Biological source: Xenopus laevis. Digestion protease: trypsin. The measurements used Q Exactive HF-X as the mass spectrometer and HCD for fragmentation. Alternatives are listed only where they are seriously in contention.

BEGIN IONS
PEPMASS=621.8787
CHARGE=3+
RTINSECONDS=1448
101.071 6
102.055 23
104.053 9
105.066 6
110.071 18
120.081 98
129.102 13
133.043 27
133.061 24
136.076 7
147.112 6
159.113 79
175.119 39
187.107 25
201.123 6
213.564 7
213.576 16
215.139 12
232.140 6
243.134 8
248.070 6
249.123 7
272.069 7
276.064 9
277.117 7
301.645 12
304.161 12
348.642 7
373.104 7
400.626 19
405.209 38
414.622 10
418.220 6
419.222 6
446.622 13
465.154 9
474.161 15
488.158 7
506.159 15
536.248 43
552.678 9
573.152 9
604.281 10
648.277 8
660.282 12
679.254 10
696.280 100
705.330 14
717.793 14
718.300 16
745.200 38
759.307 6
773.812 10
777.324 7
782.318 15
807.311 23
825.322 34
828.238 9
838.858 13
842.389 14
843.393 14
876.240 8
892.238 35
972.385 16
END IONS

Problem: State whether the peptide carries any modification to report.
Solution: Yes, modified as follows: carbamidomethylation on C2, carbamidomethylation on C3, oxidation on M7 and carbamidomethylation on C10.

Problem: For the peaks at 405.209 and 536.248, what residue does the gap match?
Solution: The peaks are 131.039 apart, matching methionine (M) with residue mass 131.040.

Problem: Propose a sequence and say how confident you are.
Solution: DC(cam)C(cam)HGDM(ox)FEC(cam)MTER 99%

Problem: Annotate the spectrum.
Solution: {"175.119": "y1", "304.161": "y2", "405.209": "y3", "536.248": "y4", "696.280": "y5", "348.642": "y5^2+", "825.322": "y6", "972.385": "y7", "276.064": "b2", "573.152": "b4", "745.200": "b6", "373.104": "b6^2+", "892.238": "b7", "446.622": "b7^2+", "679.254": "y5-NH3", "807.311": "y6-H2O", "828.238": "b7-CH4SO", "248.070": "a2", "249.123": "internal-FE-CO", "277.117": "internal-FE", "102.055": "imm(E)", "104.053": "imm(M)", "110.071": "imm(H)", "120.081": "imm(F)", "133.043": "imm(C(cam))"}

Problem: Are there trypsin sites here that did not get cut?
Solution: Count: 0.